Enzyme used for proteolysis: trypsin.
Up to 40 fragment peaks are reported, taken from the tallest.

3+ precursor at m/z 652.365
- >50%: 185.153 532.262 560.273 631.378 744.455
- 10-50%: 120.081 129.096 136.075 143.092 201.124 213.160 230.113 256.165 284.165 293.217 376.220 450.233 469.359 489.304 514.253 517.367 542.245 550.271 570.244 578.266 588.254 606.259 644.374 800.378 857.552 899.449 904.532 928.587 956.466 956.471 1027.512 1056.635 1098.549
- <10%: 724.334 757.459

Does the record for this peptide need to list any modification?
No reportable modification.

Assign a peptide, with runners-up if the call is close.
LVAAEDGSGVGAAIIAALTQK
Estimated confidence: 99%

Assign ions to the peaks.
376.220 = y_3, 489.304 = y_4, 631.378 = y_6, 744.455 = y_7, 857.552 = y_8, 928.587 = y_9, 1056.635 = y_11, 213.160 = b_2, 800.378 = b_9, 899.449 = b_10, 956.466 = b_11, 1027.512 = b_12, 1098.549 = b_13, 256.165 = internal AAI

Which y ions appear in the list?
y3, y4, y6, y7, y8, y9 and y11.